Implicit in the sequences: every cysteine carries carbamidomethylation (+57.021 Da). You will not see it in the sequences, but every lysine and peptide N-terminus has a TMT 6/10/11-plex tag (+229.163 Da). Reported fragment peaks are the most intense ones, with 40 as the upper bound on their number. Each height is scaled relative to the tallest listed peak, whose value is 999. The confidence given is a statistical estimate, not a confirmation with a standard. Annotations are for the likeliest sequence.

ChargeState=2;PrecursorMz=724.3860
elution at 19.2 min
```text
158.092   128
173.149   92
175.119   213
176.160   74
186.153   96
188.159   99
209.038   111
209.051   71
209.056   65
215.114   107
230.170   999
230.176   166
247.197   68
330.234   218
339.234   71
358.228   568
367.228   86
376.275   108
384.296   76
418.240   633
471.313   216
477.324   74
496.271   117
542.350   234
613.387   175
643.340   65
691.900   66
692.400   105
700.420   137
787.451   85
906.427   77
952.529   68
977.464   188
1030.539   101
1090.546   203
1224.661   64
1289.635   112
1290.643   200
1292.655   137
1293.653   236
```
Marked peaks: {"175.12": "y1", "418.24": "y4", "906.43": "y9", "977.46": "y10", "1090.55": "y11", "358.23": "b1", "471.31": "b2", "542.35": "b3", "613.39": "b4", "700.42": "b5", "787.45": "b6", "1030.54": "b8", "158.09": "y1-NH3", "215.11": "y2-NH3", "330.23": "a1", "230.17": "whole tag"}
Call: QIAASSQDSVGR
Reliability: 0.90
PTMs: only the fixed ones | Formula: C56[13C]4H103N18[15N]O22 | Precursor mass error: -3.8 ppm | Bonds covered: 8 of 11 | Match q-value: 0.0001 | Neutral mass: 1446.757 Da

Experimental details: Origin (species): Homo sapiens. Sample details: run type: fraction series; material: cells; fraction: 3. The protease here was trypsin. Precursors were fragmented using HCD; instrument: Q Exactive HF.